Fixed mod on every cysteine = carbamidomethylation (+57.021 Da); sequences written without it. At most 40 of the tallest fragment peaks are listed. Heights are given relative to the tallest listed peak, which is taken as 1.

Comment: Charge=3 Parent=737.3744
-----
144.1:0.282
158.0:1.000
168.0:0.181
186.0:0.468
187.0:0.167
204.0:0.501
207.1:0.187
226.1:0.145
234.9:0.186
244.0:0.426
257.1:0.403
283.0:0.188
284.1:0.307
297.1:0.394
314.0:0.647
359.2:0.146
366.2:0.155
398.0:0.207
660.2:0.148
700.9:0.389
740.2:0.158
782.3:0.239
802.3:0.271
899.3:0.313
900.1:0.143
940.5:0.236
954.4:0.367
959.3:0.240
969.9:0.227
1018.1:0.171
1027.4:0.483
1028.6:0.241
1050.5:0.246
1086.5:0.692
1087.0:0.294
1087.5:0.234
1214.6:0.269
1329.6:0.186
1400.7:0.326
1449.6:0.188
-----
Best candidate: (+43.01)-NVGVSFYADKPEVTQEQKK [fairly high, 85%]; or something else [very low, 15%]
Molecular formula: C97H152N26O33; Monoisotopic mass: 2209.1015 Da; Precursor error: -0.1 ppm; Intensity explained: 52%; Observed mass: 2209.101 Da; Residues the ladder does not order: S5-Y7, P11-V13, Q15-K19
Peak assignments:
-----
144.1:0.282 = ?
158.0:1.000 = b1
168.0:0.181 = ?
186.0:0.468 = ?
187.0:0.167 = ?
204.0:0.501 = ?
207.1:0.187 = b4^2
226.1:0.145 = ?
234.9:0.186 = ?
244.0:0.426 = ?
257.1:0.403 = b2
283.0:0.188 = ?
284.1:0.307 = ?
297.1:0.394 = b3-17
314.0:0.647 = b3
359.2:0.146 = ?
366.2:0.155 = ?
398.0:0.207 = ?
660.2:0.148 = y5
700.9:0.389 = y12^2
740.2:0.158 = ?
782.3:0.239 = y13^2 or a7
802.3:0.271 = ?
899.3:0.313 = y15^2
900.1:0.143 = ?
940.5:0.236 = y16-17^2 or y16-18^2
954.4:0.367 = ?
959.3:0.240 = ?
969.9:0.227 = ?
1018.1:0.171 = y18-18^2
1027.4:0.483 = y18^2
1028.6:0.241 = ?
1050.5:0.246 = ?
1086.5:0.692 = y9
1087.0:0.294 = ?
1087.5:0.234 = ?
1214.6:0.269 = y10
1329.6:0.186 = y11
1400.7:0.326 = y12
1449.6:0.188 = b13
-----

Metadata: Protease: trypsin. Fragmentation: HCD. The fragment scans are low resolution (about ±0.5 m/z).